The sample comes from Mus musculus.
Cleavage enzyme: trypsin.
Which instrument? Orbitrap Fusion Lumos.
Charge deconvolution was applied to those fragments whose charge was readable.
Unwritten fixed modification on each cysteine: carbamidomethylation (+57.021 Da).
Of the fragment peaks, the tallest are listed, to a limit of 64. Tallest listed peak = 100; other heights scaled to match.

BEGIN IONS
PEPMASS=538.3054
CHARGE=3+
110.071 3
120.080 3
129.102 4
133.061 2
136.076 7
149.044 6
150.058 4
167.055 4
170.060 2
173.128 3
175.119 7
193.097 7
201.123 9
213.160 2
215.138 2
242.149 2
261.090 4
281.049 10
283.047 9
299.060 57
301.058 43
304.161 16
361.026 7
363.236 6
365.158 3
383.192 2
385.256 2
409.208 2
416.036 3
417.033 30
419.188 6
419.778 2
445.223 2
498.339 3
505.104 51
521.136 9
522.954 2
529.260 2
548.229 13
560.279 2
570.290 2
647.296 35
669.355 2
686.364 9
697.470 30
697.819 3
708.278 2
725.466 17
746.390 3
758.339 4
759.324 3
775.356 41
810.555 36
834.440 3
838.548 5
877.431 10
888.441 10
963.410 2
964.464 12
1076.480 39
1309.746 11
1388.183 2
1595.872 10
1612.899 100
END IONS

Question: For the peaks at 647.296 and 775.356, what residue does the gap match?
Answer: Gap 128.060: glutamine (Q), residue mass 128.059.

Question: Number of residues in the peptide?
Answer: A total of 13 residues.

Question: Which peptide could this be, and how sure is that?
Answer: RLKEVVLQVDEER
Confidence in the match: 95%

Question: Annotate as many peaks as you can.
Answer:
| m/z | ion |
|---|---|
| 1612.899 | prec |
| 775.356 | y6 |
| 810.555 | a7 |
| 647.296 | y5 |
| 697.470 | a6 |
| 725.466 | b6 |
| 304.161 | y2 |
| 548.229 | y4 |
| 1309.746 | b11 |
| 888.441 | y7 |
| 175.119 | y1 |
| 363.236 | b6(2+) |
| 838.548 | b7 |
| 419.778 | b7(2+) |

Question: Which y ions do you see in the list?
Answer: y1, y2, y4, y5, y6 and y7.

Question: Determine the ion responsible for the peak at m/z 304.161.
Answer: m/z 304.161 corresponds to y2, i.e. the last 2 residues (ER), charge 1+.

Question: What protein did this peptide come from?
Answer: Myosin-14 (Myh14, Q6URW6), residues 1871 to 1883.